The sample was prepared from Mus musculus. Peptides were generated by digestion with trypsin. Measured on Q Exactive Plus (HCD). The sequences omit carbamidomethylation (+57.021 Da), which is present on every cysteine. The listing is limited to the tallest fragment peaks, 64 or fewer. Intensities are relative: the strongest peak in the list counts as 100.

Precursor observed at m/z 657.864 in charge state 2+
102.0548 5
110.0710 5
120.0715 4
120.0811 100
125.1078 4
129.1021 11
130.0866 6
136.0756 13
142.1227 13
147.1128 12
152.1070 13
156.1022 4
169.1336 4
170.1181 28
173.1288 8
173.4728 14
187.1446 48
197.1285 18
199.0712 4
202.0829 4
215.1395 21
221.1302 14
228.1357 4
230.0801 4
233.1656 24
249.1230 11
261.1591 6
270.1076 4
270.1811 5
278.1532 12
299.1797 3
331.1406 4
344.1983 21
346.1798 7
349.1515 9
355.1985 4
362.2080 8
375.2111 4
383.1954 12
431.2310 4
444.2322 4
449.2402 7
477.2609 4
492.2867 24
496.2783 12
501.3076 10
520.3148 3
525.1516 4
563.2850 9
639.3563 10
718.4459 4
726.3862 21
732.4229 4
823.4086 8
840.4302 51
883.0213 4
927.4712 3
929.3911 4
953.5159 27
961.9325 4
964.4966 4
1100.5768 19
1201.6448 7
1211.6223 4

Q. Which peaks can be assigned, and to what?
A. y1 +K at 147.1128 | y2 +M at 278.1532 | y3 +K[+86.0368] at 492.2867 | y4 +F at 639.3563 | y5 +S at 726.3862 | y6 +N at 840.4302 | y7 +L at 953.5159 | y7++ at 477.2609 | y8 +F at 1100.5768 | b2 +LT at 215.1395 | b3 +F at 362.2080 | y1-H2O at 129.1021 | y1-NH3 at 130.0866 | y6-NH3 at 823.4086 | b2-H2O at 197.1285 | b3-H2O at 344.1983 | a2 at 187.1446 | NS internal at 202.0829 | TF-CO internal at 221.1302 | LN internal at 228.1357 | FL-CO internal at 233.1656 | TF internal at 249.1230 | FL internal at 261.1591 | NSF-H2O internal at 331.1406 | K[+86.0368]M internal at 346.1798 | NSF internal at 349.1515 | SFK[+86.0368]-H2O internal at 431.2310 | SFK[+86.0368] internal at 449.2402 | NSFK[+86.0368] internal at 563.2850 | imm F at 120.0811

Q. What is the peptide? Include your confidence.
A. LTFLNSFK[+86.0368]MK [90%]